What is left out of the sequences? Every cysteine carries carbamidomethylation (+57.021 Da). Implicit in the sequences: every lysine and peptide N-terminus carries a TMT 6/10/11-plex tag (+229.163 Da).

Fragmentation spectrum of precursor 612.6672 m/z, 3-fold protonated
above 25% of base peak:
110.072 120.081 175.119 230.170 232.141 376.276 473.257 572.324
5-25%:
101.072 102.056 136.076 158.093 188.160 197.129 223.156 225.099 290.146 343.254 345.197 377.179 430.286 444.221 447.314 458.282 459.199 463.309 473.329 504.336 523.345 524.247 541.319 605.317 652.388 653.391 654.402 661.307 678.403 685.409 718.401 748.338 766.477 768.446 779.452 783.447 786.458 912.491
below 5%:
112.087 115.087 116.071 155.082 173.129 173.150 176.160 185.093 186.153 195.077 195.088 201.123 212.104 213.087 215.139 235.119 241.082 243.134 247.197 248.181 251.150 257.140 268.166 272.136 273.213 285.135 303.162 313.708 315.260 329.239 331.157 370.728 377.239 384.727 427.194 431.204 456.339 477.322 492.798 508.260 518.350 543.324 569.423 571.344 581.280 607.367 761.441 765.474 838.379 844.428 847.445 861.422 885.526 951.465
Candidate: AGDVITVLEQHPDGR
Match confidence: firm
Modified residues: only the fixed ones
Mass error: +3.1 ppm
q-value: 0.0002
From protein: Caskin-2 (Caskin2, Q8VHK1)
Residues whose order the peaks leave open: A1-D3, E9-Q10, P12-D13
Peak assignments:
mz,ion
175.119,y1
232.141,y2
444.221,y4
581.280,y5
838.379,y7
951.465,y8
473.257,b3
572.324,b4
685.409,b5
786.458,b6
885.526,b7
158.093,y1-NH3
427.194,y4-NH3
768.446,b6-H2O
273.213,a1
101.072,immonium Q
102.056,immonium E
110.072,immonium H
112.087,immonium R-NH3
230.170,whole tag

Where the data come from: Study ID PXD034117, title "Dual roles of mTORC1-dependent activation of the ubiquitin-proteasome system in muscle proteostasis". Organism(s): Mus musculus. Conditions of this sample: material: skeletal muscle. Peptides were produced with trypsin as the protease. Recorded on Q Exactive HF.